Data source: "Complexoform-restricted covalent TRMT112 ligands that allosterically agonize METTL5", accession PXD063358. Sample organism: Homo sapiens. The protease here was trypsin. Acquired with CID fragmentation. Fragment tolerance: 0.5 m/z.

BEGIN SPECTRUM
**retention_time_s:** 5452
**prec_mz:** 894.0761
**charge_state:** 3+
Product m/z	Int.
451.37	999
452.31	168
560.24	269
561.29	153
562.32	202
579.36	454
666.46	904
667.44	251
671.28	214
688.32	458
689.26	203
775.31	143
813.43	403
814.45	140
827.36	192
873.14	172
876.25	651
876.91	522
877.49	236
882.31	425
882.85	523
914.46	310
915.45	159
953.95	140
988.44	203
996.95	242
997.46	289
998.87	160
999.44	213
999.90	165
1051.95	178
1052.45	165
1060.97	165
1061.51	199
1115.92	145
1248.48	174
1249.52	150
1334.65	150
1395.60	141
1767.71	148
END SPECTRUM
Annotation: 451.37 y1+ +K[+304.2071], 579.36 y2+ +Q, 666.46 y3+ +S, 813.43 y4+ +M[+15.9949], 914.46 y5+ +T, 953.95 y13++, 997.46 y14++ +S, 1060.97 y15++ +Q, 560.24 b4+, 688.32 b5+ +Q, 775.31 b6+ +S, 876.25 b7+ +T, 1248.48 b10+ +QDE, 1395.60 b11+ +F, 827.36 b13++ +EE, 1115.92 b18++, 562.32 y2-NH3+, 671.28 b5-NH3+, 998.87 b16-H2O++, 988.44 y14-NH3++ or y14-H2O++, 1052.45 y15-NH3++ or y15-H2O++, 452.31 y1+ isotope, 667.44 y3+ isotope, 689.26 b5+ isotope, 814.45 y4+ isotope, 915.45 y5+ isotope, 1249.52 b10+ isotope
Plausible peptides:
1. WC[+57.0215]NVQSTQDEFEELTM[+15.9949]SQK[+304.2071] [99%]
PTMs: carbamidomethylation on C2, oxidation on M16 and a TMTpro tag on K19
Molecular formula: C107[13C]7H175N27[15N]2O41S2
Theoretical neutral mass: 2679.2117 Da
Matched intensity: 70%
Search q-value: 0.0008
From protein: Deoxycytidine kinase (DCK, P27707)
Protein positions: 58-76
Neutral mass: 2679.206 Da
Order not fixed by the main ion series: W1-V4, Q8-E10